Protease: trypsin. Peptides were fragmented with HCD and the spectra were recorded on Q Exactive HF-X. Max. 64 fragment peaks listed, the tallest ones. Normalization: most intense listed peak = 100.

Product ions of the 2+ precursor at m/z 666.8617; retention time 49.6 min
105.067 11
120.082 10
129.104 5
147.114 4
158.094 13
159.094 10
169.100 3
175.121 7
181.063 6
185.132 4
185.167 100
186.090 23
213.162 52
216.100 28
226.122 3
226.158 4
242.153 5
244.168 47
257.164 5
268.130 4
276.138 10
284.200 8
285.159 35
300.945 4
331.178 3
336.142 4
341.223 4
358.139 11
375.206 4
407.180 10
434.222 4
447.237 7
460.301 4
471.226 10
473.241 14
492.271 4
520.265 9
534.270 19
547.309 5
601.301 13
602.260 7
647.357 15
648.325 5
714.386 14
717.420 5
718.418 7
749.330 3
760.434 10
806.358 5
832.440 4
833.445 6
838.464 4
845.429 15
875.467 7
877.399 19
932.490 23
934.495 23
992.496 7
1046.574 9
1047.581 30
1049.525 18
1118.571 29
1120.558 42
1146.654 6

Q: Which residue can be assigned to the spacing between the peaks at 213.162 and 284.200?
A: Measured gap 71.038 versus residue mass 71.037: a match to alanine (A).

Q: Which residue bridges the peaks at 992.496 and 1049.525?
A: Gap of 57.029 observed, consistent with residue mass 57.021 for glycine (G).

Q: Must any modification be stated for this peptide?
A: Negative.

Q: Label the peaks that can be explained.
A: 147.11 y1 +K, 244.17 y2 +P, 473.24 y5 +GGD, 601.30 y6 +Q, 714.39 y7 +I, 845.43 y8 +M, 992.50 y9 +F, 1049.53 y10 +G, 1120.56 y11 +A, 213.16 b2 +VI, 284.20 b3 +A, 341.22 b4 +G, 129.10 y1-18, 226.16 y2-18, 185.17 a2, 158.09 int. QG-28, 185.13 int. IA, 186.09 int. QG, 242.15 int. IQ, 276.14 int. AGF, 336.14 int. GFM, 358.14 int. QGGD, 407.18 int. AGFM, 520.27 int. FMIQ, 120.08 immonium F

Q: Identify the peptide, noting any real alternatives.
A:
  VIAGFMIQGGDPK - near certain

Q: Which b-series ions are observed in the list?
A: b2, b3 and b4.